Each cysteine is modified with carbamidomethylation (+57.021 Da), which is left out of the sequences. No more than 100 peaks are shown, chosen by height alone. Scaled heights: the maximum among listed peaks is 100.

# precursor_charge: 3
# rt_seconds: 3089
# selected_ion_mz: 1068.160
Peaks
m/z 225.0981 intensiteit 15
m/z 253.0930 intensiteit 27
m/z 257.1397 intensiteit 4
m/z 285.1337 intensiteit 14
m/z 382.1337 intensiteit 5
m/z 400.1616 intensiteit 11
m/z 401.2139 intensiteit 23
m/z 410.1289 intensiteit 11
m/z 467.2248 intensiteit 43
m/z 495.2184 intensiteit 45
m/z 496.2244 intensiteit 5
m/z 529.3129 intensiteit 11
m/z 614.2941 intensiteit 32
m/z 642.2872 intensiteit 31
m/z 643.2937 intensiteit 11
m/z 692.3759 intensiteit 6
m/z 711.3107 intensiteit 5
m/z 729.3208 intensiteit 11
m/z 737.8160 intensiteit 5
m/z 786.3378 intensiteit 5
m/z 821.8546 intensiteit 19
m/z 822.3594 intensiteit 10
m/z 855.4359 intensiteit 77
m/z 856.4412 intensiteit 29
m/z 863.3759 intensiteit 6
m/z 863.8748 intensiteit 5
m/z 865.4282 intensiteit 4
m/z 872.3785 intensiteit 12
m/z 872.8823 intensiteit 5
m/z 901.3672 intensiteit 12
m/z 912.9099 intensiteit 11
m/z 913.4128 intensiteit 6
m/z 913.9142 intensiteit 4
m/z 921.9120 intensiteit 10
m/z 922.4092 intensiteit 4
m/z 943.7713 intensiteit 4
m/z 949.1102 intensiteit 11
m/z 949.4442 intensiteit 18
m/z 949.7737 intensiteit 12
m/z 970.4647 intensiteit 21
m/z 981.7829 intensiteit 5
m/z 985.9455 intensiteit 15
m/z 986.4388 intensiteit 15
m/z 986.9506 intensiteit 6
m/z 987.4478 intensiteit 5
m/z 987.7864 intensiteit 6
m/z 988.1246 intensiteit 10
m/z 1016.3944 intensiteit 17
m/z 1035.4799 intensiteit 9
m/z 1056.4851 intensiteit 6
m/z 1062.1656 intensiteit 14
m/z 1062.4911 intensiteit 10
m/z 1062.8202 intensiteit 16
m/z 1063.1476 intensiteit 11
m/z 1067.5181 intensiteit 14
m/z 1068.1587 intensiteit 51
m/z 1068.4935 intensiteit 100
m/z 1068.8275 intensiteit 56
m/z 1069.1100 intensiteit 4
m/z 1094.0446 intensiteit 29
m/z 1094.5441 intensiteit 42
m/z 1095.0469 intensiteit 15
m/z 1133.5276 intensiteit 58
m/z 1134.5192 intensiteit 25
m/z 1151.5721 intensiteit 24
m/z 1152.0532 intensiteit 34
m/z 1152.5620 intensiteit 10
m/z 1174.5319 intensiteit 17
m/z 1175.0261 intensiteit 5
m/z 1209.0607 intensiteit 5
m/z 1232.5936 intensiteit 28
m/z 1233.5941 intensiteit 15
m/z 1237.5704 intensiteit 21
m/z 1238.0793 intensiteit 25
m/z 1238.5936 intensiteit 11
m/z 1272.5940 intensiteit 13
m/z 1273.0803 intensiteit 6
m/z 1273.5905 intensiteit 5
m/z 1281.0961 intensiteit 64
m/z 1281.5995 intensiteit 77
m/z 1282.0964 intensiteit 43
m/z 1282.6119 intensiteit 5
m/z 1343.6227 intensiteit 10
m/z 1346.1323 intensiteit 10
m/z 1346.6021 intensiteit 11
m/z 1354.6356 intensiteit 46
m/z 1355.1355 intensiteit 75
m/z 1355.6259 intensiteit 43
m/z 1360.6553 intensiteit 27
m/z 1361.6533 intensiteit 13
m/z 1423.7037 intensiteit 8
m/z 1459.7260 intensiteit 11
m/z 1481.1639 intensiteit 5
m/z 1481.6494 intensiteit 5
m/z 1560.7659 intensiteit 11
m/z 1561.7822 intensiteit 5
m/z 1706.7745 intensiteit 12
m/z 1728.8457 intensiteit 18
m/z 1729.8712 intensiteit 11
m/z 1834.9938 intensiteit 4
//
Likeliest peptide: LEDHFSGDDSSRQPATVQVYDYYKPER
Confidence in the match: 0.99
Not ruled out: none close
Mods: none; Formula: C140H204N38O49; Theoretical neutral mass: 3201.4639 Da; Bonds covered: 19 of 26; Residues whose order the peaks leave open: L1-E2, S10-Q13, P14-A15, P25-R27
Peak assignments: y3 +PER = 401.2139 | y4 +K = 529.3129 | y5 +Y = 692.3759 | y6 +Y = 855.4359 | y7 +D = 970.4647 | y8 +Y = 1133.5276 | y9 +V = 1232.5936 | y10 +Q = 1360.6553 | y11 +V = 1459.7260 | y12 +T = 1560.7659 | y14 +PA = 1728.8457 | y18++ = 1094.0446 | y19++ +D = 1151.5721 | y20++ +D = 1209.0607 | y21++ +G = 1237.5704 | y22++ +S = 1281.0961 | y23++ +F = 1354.6356 | y24+++ +H = 949.1102 | y25+++ +D = 987.4478 | b4 = 495.2184 | b5 +F = 642.2872 | b6 +S = 729.3208 | b7 +G = 786.3378 | b8 +D = 901.3672 | b9 +D = 1016.3944 | b13++ = 737.8160 | b15++ +PA = 821.8546 | b16++ +T = 872.3785 | b17++ +V = 921.9120 | b18++ +Q = 985.9455 | b19++ +V = 1035.4799 | b21++ +YD = 1174.5319 | y10-NH3 = 1343.6227 | y22-NH3++ = 1272.5940 | y23-NH3++ = 1346.1323 | b6-H2O = 711.3107 | b16-H2O++ = 863.3759 | b17-H2O++ = 912.9099 | a4 = 467.2248 | a5 = 614.2941 | p-H2O+++ = 1062.1656 | p+++ = 1068.1587 | int(DH-CO) = 225.0981 | int(DH) = 253.0930 | int(HF-CO) = 257.1397 | int(HF) = 285.1337 | int(EDH) = 382.1337 | int(DHF) = 400.1616 | b4 13C = 496.2244 | b5 13C = 643.2937 | b15++ 13C = 822.3594 | y6 13C = 856.4412 | b16-H2O++ 13C = 863.8748 | b16++ 13C = 872.8823 | b17-H2O++ 13C = 913.4128 | b17-H2O++ 13C2 = 913.9142 | b17++ 13C = 922.4092 | y24+++ 13C = 949.4442 | y24+++ 13C2 = 949.7737 | b18++ 13C = 986.4388 | y25+++ 13C = 987.7864 | y25+++ 13C2 = 988.1246 | p-H2O+++ 13C = 1062.4911 | p-H2O+++ 13C2 = 1062.8202 | p-H2O+++ 13C3 = 1063.1476 | p+++ 13C = 1068.4935 | p+++ 13C2 = 1068.8275 | y18++ 13C = 1094.5441 | y18++ 13C2 = 1095.0469 | b21++ 13C = 1175.0261 | y9 13C = 1233.5941 | y21++ 13C = 1238.0793 | y22++ 13C = 1281.5995 | y22++ 13C2 = 1282.0964 | y23++ 13C = 1355.1355 | y23++ 13C2 = 1355.6259 | y10 13C = 1361.6533 | y12 13C = 1561.7822

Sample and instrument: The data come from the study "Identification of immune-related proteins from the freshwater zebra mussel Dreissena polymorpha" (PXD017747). The sample is from Dreissena polymorpha. Digestion enzyme: trypsin. The instrument was Q Exactive HF.